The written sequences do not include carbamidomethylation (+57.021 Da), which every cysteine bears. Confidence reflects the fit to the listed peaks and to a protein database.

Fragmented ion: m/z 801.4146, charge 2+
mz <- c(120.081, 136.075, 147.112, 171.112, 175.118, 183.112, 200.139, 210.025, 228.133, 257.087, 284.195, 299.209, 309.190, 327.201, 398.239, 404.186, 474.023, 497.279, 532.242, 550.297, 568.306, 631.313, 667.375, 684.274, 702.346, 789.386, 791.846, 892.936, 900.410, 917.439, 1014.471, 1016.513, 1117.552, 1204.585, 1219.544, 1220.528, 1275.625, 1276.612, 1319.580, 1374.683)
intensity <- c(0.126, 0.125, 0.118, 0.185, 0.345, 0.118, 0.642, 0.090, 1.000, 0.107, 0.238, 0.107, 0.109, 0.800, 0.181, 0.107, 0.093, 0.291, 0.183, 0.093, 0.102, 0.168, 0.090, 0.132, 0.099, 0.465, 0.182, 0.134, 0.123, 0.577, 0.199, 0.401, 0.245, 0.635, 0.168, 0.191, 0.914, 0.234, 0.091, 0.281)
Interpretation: NLVASTVQSAVQNDR
Certainty: 99%
Modified residues: none | Calculated mass: 1600.8169 Da | Intensity explained: 76% | Backbone bonds with an ion: 12 of 14 | Precursor neutral mass: 1600.815 Da | Order taken from the database: N1-L2, N13-D14
Identified fragments: 175.118 [y1]; 404.186 [y3]; 532.242 [y4]; 631.313 [y5]; 702.346 [y6]; 789.386 [y7]; 917.439 [y8]; 1016.513 [y9]; 1117.552 [y10]; 1204.585 [y11]; 1275.625 [y12]; 1374.683 [y13]; 228.133 [b2]; 327.201 [b3]; 398.239 [b4]; 900.410 [y8-NH3]; 309.190 [b3-H2O]; 568.306 [b6-H2O]; 667.375 [b7-H2O]; 200.139 [a2]; 299.209 [a3]; 171.112 [internal VA]; 284.195 [internal LVA]

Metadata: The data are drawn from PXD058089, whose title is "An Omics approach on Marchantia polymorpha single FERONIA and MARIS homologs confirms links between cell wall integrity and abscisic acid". The sample material stems from Marchantia polymorpha. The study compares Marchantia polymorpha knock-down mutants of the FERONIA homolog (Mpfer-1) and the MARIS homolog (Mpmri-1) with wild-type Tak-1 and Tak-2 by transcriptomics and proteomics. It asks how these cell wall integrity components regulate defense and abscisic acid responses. Sample details: run type: fraction series; material: thallus with rhizoids; pooled conditions: Tak-1, Tak-2, Mpfer-1, Mpmri-1; extract: strong cation exchange fractionation; fraction: SCX fraction 5. enzyme=trypsin. Setup: Q Exactive Plus, HCD.